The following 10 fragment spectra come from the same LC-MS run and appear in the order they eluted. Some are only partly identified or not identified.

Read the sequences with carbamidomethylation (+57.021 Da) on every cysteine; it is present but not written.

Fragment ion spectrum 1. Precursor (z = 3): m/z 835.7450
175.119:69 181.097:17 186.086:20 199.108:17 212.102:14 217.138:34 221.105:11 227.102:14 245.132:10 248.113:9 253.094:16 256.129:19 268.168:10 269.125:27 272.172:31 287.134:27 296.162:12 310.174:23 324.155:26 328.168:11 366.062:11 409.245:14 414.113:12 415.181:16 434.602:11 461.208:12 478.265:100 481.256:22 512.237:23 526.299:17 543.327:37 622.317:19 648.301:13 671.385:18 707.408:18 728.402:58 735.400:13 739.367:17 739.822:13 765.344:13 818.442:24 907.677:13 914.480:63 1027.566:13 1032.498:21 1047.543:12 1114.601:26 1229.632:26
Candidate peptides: {"PPTTDVGAGGTGQHDSLWGGAPGTLR": "high"}
Fragment annotation:
175.119 69 y1
181.097 17 ?
186.086 20 internal-GAG
199.108 17 ?
212.102 14 ?
217.138 34 ?
221.105 11 ?
227.102 14 ?
245.132 10 ?
248.113 9 ?
253.094 16 ?
256.129 19 internal-PGT
268.168 10 a3
269.125 27 internal-TGQ-H2O
272.172 31 ?
287.134 27 internal-TGQ
296.162 12 b3
310.174 23 ?
324.155 26 ?
328.168 11 ?
366.062 11 ?
409.245 14 ?
414.113 12 ?
415.181 16 internal-PTTD
434.602 11 ?
461.208 12 ?
478.265 100 ?
481.256 22 ?
512.237 23 b5
526.299 17 y5-NH3
543.327 37 y5
622.317 19 ?
648.301 13 ?
671.385 18 y7
707.408 18 ?
728.402 58 y8
735.400 13 ?
739.367 17 b8
739.822 13 b16++
765.344 13 ?
818.442 24 ?
907.677 13 ?
914.480 63 y9
1027.566 13 y10
1032.498 21 ?
1047.543 12 ?
1114.601 26 y11
1229.632 26 y12

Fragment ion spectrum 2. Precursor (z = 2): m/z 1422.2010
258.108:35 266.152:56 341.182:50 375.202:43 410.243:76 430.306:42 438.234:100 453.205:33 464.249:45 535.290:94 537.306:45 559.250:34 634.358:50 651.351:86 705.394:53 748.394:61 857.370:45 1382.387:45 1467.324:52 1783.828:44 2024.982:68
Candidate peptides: {"APPPTAAVNPDAFQDQYTAEQEAAVIK isolated at M+1": "very low", "APPPTAAVNPDAFQDQYTAEQ(+0.98)EAAVIK": "very low", "APPPTAAVNPDAFQDQ(+0.98)YTAEQEAAVIK": "very low", "APPPTAAVNPDAFQ(+0.98)DQYTAEQEAAVIK": "very low"}
Deamidation and a 13C precursor both add about 1 Da.
Fragment annotation (first sequence):
258.108 35 ?
266.152 56 b3
341.182 50 internal-PTAA
375.202 43 ?
410.243 76 ?
430.306 42 y4
438.234 100 internal-PPTAA
453.205 33 ?
464.249 45 b5
535.290 94 b6
537.306 45 internal-PPTAAV
559.250 34 internal-PDAFQ
634.358 50 ?
651.351 86 ?
705.394 53 b8
748.394 61 ?
857.370 45 ?
1382.387 45 ?
1467.324 52 ?
1783.828 44 b17
2024.982 68 ?

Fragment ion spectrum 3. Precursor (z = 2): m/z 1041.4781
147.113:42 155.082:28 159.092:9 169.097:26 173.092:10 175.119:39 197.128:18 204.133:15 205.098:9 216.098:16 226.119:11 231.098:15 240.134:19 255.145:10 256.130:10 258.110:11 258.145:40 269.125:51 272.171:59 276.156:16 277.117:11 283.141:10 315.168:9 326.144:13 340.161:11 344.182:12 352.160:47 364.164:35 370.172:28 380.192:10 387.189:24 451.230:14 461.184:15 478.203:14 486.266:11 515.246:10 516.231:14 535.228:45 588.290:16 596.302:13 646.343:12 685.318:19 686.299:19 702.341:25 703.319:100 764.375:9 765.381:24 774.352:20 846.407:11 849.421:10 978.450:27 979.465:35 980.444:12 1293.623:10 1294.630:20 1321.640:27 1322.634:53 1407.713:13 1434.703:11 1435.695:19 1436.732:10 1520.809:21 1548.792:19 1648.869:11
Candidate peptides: {"PGNTVCFGFSAVAAPAGNCGK": "very high"}
Fragment annotation:
147.113 42 y1
155.082 28 b2
159.092 9 ?
169.097 26 ?
173.092 10 ?
175.119 39 ?
197.128 18 ?
204.133 15 y2
205.098 9 ?
216.098 16 ?
226.119 11 internal-PAG
231.098 15 ?
240.134 19 internal-AAP
255.145 10 ?
256.130 10 ?
258.110 11 ?
258.145 40 internal-SAV
269.125 51 b3
272.171 59 ?
276.156 16 ?
277.117 11 ?
283.141 10 ?
315.168 9 internal-NTV
326.144 13 ?
340.161 11 internal-PAGN
344.182 12 ?
352.160 47 b4-H2O
364.164 35 y3
370.172 28 b4
380.192 10 ?
387.189 24 ?
451.230 14 b5-H2O
461.184 15 y4-NH3
478.203 14 y4
486.266 11 ?
515.246 10 ?
516.231 14 ?
535.228 45 y5
588.290 16 ?
596.302 13 ?
646.343 12 ?
685.318 19 ?
686.299 19 y7-NH3
702.341 25 ?
703.319 100 y7
764.375 9 ?
765.381 24 ?
774.352 20 y8
846.407 11 ?
849.421 10 ?
978.450 27 ?
979.465 35 ?
980.444 12 ?
1293.623 10 ?
1294.630 20 ?
1321.640 27 ?
1322.634 53 ?
1407.713 13 ?
1434.703 11 ?
1435.695 19 ?
1436.732 10 ?
1520.809 21 ?
1548.792 19 ?
1648.869 11 ?

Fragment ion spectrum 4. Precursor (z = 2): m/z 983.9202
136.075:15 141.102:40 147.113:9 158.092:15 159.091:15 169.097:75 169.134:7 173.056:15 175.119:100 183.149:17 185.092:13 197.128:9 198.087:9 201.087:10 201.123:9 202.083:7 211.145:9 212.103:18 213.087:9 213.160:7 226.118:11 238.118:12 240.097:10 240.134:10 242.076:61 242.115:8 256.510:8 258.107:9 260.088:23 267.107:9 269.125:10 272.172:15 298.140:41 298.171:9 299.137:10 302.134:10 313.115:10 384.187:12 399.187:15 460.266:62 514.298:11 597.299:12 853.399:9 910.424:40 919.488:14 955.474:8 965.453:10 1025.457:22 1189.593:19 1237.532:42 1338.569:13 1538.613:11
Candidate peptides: {"DGSAPAETPDDGMFDWVR isolated at M+1": "very high"}
Fragment annotation:
136.075 15 ?
141.102 40 internal-AP-CO
147.113 9 ?
158.092 15 y1-NH3
159.091 15 imm. W
169.097 75 internal-AP
169.134 7 ?
173.056 15 b2
175.119 100 y1
183.149 17 ?
185.092 13 internal-PD-CO
197.128 9 ?
198.087 9 ?
201.087 10 internal-AE
201.123 9 ?
202.083 7 ?
211.145 9 ?
212.103 18 ?
213.087 9 internal-PD
213.160 7 ?
226.118 11 ?
238.118 12 ?
240.097 10 ?
240.134 10 internal-APA
242.076 61 b3-H2O
242.115 8 ?
256.510 8 ?
258.107 9 ?
260.088 23 b3
267.107 9 ?
269.125 10 ?
272.172 15 ?
298.140 41 internal-PAE
298.171 9 ?
299.137 10 ?
302.134 10 internal-AET
313.115 10 b4-H2O
384.187 12 ?
399.187 15 internal-PAET
460.266 62 y3
514.298 11 ?
597.299 12 ?
853.399 9 y6
910.424 40 y7
919.488 14 ?
955.474 8 ?
965.453 10 ?
1025.457 22 y8
1189.593 19 ?
1237.532 42 y10
1338.569 13 y11
1538.613 11 ?

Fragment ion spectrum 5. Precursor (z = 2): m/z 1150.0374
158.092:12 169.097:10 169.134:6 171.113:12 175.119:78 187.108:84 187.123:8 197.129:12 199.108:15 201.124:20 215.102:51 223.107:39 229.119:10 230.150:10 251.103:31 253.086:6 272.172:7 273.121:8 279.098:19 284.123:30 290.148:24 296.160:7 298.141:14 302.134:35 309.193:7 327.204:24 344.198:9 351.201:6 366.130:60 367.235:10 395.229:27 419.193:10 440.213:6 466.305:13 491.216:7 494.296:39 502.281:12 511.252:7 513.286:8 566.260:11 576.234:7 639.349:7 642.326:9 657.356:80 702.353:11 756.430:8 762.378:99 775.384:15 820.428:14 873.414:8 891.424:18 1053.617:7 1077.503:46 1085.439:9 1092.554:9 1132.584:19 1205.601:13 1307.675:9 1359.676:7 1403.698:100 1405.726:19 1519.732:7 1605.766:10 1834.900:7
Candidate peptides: {"DVSYDLSDPTKWEPVFEDR isolated at M+1": "very high"}
Fragment annotation:
158.092 12 y1-NH3
169.097 10 ?
169.134 6 internal-PV-CO
171.113 12 internal-PT-CO
175.119 78 y1
187.108 84 a2
187.123 8 ?
197.129 12 internal-PV
199.108 15 internal-PT
201.124 20 internal-LS
215.102 51 b2
223.107 39 internal-SY-CO
229.119 10 internal-DL
230.150 10 internal-TK
251.103 31 internal-SY
253.086 6 ?
272.172 7 ?
273.121 8 y2-NH3
279.098 19 internal-YD
284.123 30 b3-H2O
290.148 24 y2
296.160 7 ?
298.141 14 ?
302.134 35 b3
309.193 7 internal-PTK-H2O
327.204 24 internal-PTK
344.198 9 internal-PVF
351.201 6 ?
366.130 60 internal-SYD
367.235 10 ?
395.229 27 ?
419.193 10 y3
440.213 6 ?
466.305 13 ?
491.216 7 internal-VFED
494.296 39 ?
502.281 12 ?
511.252 7 ?
513.286 8 internal-PTKW
566.260 11 y4
576.234 7 ?
639.349 7 ?
642.326 9 internal-PTKWE
657.356 80 ?
702.353 11 y11++
756.430 8 ?
762.378 99 y6
775.384 15 ?
820.428 14 ?
873.414 8 y7-H2O
891.424 18 y7
1053.617 7 ?
1077.503 46 y8
1085.439 9 ?
1092.554 9 ?
1132.584 19 ?
1205.601 13 y9
1307.675 9 ?
1359.676 7 ?
1403.698 100 y11
1405.726 19 ?
1519.732 7 ?
1605.766 10 y13
1834.900 7 ?

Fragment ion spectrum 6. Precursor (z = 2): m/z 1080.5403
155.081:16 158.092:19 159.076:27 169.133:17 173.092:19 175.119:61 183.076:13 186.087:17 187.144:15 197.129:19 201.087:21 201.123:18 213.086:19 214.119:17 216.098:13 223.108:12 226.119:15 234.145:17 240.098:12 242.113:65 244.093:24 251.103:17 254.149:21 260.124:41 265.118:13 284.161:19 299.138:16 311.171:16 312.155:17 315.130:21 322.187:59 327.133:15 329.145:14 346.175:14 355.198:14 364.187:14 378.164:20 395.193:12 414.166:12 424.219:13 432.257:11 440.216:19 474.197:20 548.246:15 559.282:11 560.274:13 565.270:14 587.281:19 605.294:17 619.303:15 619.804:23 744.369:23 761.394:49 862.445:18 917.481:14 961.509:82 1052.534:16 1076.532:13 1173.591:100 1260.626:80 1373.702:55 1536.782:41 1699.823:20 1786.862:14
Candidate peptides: {"TGTLSYYLSPDVTPVNEFR isolated at M+1": "very high"}
Fragment annotation:
155.081 16 ?
158.092 19 y1-NH3
159.076 27 b2
169.133 17 internal-PV-CO
173.092 19 ?
175.119 61 y1
183.076 13 ?
186.087 17 ?
187.144 15 ?
197.129 19 internal-PV
201.087 21 ?
201.123 18 internal-LS
213.086 19 internal-PD
214.119 17 internal-VN
216.098 13 internal-NE-CO
223.108 12 internal-SY-CO
226.119 15 ?
234.145 17 ?
240.098 12 ?
242.113 65 b3-H2O
244.093 24 internal-NE
251.103 17 internal-SY
254.149 21 ?
260.124 41 b3
265.118 13 ?
284.161 19 ?
299.138 16 internal-YY-CO
311.171 16 internal-PVN
312.155 17 internal-PDV
315.130 21 ?
322.187 59 y2
327.133 15 internal-YY
329.145 14 ?
346.175 14 internal-LSY-H2O
355.198 14 b4-H2O
364.187 14 internal-LSY
378.164 20 ?
395.193 12 ?
414.166 12 internal-SYY
424.219 13 ?
432.257 11 ?
440.216 19 internal-YYL
474.197 20 ?
548.246 15 y4-NH3
559.282 11 ?
560.274 13 ?
565.270 14 y4
587.281 19 internal-PVNEF
605.294 17 b6-H2O
619.303 15 ?
619.804 23 ?
744.369 23 y6-NH3
761.394 49 y6
862.445 18 y7
917.481 14 ?
961.509 82 y8
1052.534 16 ?
1076.532 13 y9
1173.591 100 y10
1260.626 80 y11
1373.702 55 y12
1536.782 41 y13
1699.823 20 y14
1786.862 14 y15

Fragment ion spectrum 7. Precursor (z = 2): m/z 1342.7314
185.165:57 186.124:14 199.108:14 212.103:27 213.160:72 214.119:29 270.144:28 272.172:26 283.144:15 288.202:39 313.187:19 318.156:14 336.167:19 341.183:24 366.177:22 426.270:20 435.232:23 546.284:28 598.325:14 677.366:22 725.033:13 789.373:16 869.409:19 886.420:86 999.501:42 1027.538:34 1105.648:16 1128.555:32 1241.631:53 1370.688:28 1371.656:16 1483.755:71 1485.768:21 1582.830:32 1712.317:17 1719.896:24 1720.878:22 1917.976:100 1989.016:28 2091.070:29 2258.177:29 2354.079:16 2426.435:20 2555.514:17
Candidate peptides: {"LVVNPATAPTHVLELELPGGEEELR isolated at M+1": "very high"}
Fragment annotation:
185.165 57 a2
186.124 14 internal-VN-CO
199.108 14 internal-PT
212.103 27 internal-NP
213.160 72 b2
214.119 29 internal-VN
270.144 28 internal-PAT
272.172 26 ?
283.144 15 ?
288.202 39 y2
313.187 19 internal-VVN
318.156 14 internal-PTH-H2O
336.167 19 internal-PTH
341.183 24 internal-PATA
366.177 22 ?
426.270 20 b4
435.232 23 internal-PTHV
546.284 28 y4
598.325 14 ?
677.366 22 ?
725.033 13 ?
789.373 16 y7
869.409 19 y8-NH3
886.420 86 y8
999.501 42 y9
1027.538 34 ?
1105.648 16 ?
1128.555 32 y10
1241.631 53 y11
1370.688 28 y12
1371.656 16 ?
1483.755 71 y13
1485.768 21 ?
1582.830 32 y14
1712.317 17 ?
1719.896 24 y15
1720.878 22 ?
1917.976 100 y17
1989.016 28 y18
2091.070 29 ?
2258.177 29 y21
2354.079 16 ?
2426.435 20 ?
2555.514 17 ?

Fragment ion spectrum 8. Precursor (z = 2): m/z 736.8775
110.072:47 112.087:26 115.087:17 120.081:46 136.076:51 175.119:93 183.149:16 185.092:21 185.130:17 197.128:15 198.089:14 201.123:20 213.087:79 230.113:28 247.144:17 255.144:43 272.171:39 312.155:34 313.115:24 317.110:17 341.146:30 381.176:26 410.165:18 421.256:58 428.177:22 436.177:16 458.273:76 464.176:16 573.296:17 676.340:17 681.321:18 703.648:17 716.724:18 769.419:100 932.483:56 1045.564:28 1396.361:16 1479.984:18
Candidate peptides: {"PDQSLYPVDSVPR": "very high"}
Fragment annotation:
110.072 47 ?
112.087 26 imm. R-NH3
115.087 17 ?
120.081 46 ?
136.076 51 imm. Y
175.119 93 y1
183.149 16 ?
185.092 21 a2
185.130 17 ?
197.128 15 internal-PV
198.089 14 ?
201.123 20 internal-SL
213.087 79 b2
230.113 28 ?
247.144 17 ?
255.144 43 y2-NH3
272.171 39 y2
312.155 34 internal-PVD
313.115 24 ?
317.110 17 ?
341.146 30 b3
381.176 26 ?
410.165 18 b4-H2O
421.256 58 ?
428.177 22 b4
436.177 16 ?
458.273 76 y4
464.176 16 ?
573.296 17 y5
676.340 17 ?
681.321 18 ?
703.648 17 ?
716.724 18 ?
769.419 100 y7
932.483 56 y8
1045.564 28 y9
1396.361 16 ?
1479.984 18 ?

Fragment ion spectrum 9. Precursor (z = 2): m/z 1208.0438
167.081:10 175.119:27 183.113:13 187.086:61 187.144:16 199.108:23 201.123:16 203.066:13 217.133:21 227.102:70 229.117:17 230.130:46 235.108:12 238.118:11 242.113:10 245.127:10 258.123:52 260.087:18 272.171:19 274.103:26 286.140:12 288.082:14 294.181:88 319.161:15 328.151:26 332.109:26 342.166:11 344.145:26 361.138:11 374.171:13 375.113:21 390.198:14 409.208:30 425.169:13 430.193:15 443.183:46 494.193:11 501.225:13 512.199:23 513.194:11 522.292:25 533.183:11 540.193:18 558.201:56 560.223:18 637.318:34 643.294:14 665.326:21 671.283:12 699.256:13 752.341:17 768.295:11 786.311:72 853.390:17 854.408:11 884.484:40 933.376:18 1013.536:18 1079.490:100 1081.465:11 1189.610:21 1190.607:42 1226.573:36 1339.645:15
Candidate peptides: {"AWTGDSGDDGLLFPETDDLDFK isolated at M+1": "high"}
Fragment annotation:
167.081 10 ?
175.119 27 ?
183.113 13 ?
187.086 61 ?
187.144 16 ?
199.108 23 ?
201.123 16 ?
203.066 13 ?
217.133 21 ?
227.102 70 ?
229.117 17 ?
230.130 46 a2
235.108 12 ?
238.118 11 ?
242.113 10 ?
245.127 10 ?
258.123 52 b2
260.087 18 internal-GDS
272.171 19 ?
274.103 26 internal-TGD
286.140 12 internal-DGL
288.082 14 internal-GDD
294.181 88 y2
319.161 15 ?
328.151 26 internal-PET
332.109 26 internal-TDD
342.166 11 ?
344.145 26 internal-DDL
361.138 11 ?
374.171 13 internal-FPE
375.113 21 internal-DSGD
390.198 14 ?
409.208 30 y3
425.169 13 ?
430.193 15 ?
443.183 46 ?
494.193 11 ?
501.225 13 ?
512.199 23 ?
513.194 11 ?
522.292 25 y4
533.183 11 ?
540.193 18 ?
558.201 56 internal-PETDD
560.223 18 ?
637.318 34 y5
643.294 14 ?
665.326 21 ?
671.283 12 ?
699.256 13 ?
752.341 17 y6
768.295 11 ?
786.311 72 ?
853.390 17 y7
854.408 11 ?
884.484 40 ?
933.376 18 ?
1013.536 18 ?
1079.490 100 y9
1081.465 11 ?
1189.610 21 ?
1190.607 42 ?
1226.573 36 y10
1339.645 15 y11

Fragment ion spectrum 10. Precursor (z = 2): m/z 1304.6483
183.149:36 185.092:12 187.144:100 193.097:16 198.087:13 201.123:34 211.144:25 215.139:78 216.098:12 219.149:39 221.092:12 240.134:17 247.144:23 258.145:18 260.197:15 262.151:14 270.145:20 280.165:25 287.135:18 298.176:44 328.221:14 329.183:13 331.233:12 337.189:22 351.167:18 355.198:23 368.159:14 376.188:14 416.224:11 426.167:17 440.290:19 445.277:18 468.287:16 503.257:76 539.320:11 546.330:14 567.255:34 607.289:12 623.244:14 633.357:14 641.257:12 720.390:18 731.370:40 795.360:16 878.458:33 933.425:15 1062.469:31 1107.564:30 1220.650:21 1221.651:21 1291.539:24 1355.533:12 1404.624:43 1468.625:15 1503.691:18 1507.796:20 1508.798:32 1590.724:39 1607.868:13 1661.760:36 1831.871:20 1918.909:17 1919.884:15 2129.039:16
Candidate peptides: {"TIISPLSGLASVLNDESDLDSAM(+15.99)SR isolated at M+1": "moderate"}
Fragment annotation:
183.149 36 ?
185.092 12 ?
187.144 100 a2
193.097 16 ?
198.087 13 ?
201.123 34 ?
211.144 25 ?
215.139 78 b2
216.098 12 ?
219.149 39 ?
221.092 12 ?
240.134 17 ?
247.144 23 ?
258.145 18 ?
260.197 15 ?
262.151 14 y2
270.145 20 ?
280.165 25 ?
287.135 18 ?
298.176 44 ?
328.221 14 b3
329.183 13 ?
331.233 12 ?
337.189 22 ?
351.167 18 ?
355.198 23 ?
368.159 14 ?
376.188 14 ?
416.224 11 y4-CH4SO
426.167 17 ?
440.290 19 ?
445.277 18 ?
468.287 16 ?
503.257 76 y5-CH4SO
539.320 11 ?
546.330 14 ?
567.255 34 y5
607.289 12 ?
623.244 14 ?
633.357 14 ?
641.257 12 ?
720.390 18 ?
731.370 40 y7-CH4SO
795.360 16 y7
878.458 33 ?
933.425 15 y9-CH4SO
1062.469 31 y10-CH4SO
1107.564 30 ?
1220.650 21 ?
1221.651 21 ?
1291.539 24 y12-CH4SO
1355.533 12 y12
1404.624 43 y13-CH4SO
1468.625 15 y13
1503.691 18 y14-CH4SO
1507.796 20 ?
1508.798 32 ?
1590.724 39 y15-CH4SO
1607.868 13 ?
1661.760 36 y16-CH4SO
1831.871 20 y18-CH4SO
1918.909 17 ?
1919.884 15 ?
2129.039 16 y21-CH4SO

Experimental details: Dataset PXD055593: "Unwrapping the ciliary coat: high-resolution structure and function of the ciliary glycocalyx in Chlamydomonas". Species of origin: Chlamydomonas reinhardtii. Proteins were proteolysed with trypsin. Measured on Q Exactive HF (HCD).